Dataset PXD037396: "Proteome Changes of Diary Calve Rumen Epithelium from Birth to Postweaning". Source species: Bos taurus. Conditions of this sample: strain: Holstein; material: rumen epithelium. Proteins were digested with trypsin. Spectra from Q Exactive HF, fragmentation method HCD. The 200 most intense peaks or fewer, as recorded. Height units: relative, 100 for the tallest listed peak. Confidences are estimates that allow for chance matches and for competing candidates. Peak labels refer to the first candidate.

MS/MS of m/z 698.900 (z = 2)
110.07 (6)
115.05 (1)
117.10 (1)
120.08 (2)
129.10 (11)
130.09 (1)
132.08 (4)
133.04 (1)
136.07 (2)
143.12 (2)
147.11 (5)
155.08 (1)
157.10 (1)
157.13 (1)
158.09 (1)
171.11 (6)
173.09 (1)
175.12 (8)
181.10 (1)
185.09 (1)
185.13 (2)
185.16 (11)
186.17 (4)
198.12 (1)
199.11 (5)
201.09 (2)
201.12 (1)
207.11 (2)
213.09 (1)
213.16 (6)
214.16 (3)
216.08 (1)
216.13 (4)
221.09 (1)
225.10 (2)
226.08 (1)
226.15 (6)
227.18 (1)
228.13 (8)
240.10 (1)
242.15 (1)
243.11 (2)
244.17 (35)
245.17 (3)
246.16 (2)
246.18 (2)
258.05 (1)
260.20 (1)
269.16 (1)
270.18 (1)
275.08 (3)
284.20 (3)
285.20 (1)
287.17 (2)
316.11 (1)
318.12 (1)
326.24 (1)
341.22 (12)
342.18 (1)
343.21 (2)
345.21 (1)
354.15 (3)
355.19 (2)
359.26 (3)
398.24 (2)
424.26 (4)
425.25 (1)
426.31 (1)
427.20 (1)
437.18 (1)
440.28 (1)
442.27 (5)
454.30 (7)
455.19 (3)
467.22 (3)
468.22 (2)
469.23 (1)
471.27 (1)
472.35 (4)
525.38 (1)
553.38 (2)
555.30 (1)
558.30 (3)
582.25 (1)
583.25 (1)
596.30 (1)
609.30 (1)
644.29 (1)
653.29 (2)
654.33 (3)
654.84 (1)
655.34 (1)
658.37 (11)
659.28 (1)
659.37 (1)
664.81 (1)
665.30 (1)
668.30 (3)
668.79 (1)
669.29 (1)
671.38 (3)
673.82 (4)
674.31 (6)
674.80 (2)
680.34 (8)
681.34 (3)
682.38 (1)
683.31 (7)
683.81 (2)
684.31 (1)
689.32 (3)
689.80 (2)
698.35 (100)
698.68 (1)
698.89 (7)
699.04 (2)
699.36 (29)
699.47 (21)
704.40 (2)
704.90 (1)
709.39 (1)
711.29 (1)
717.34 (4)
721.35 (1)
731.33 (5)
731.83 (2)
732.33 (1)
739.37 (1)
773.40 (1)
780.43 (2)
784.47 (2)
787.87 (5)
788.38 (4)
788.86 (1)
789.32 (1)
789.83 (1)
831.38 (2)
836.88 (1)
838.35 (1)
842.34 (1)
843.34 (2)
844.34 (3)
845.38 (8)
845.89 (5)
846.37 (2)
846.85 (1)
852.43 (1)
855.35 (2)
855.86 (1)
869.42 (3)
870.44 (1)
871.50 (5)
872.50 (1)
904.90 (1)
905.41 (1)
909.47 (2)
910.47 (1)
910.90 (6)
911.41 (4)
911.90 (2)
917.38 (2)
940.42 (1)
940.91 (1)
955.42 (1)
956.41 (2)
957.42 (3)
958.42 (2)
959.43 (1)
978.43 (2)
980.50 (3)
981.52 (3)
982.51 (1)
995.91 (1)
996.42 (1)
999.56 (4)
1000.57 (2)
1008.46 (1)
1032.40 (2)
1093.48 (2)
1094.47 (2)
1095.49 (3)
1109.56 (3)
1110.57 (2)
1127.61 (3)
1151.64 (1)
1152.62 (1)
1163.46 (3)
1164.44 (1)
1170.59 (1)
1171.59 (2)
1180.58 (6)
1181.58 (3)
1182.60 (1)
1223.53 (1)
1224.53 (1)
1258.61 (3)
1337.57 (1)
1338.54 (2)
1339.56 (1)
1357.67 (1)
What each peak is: 175.12: y1; 246.16: y2; 343.21: y3; 471.27: y4; 558.30: y5; 671.38: y6; 784.47: y7; 871.50: y8; 999.56: y9; 1127.61: y10; 157.10: b2; 270.18: b3; 398.24: b4; 1151.64: b11; 158.09: y1-NH3; 555.30: y10-H2O^2+; 596.30: b6-NH3; 709.39: b7-NH3; 129.10: a2; 872.50: y8 M+1; 1000.57: y9 M+1
Peptide matches:
1. VGIQQSLLSQPAR | 90%
Theoretical neutral mass: 1395.7834 Da
Explained intensity: 9%
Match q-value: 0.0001
Protein: Polymerase delta-interacting protein 3 (POLDIP3, A7YW33)
Protein positions: 34-46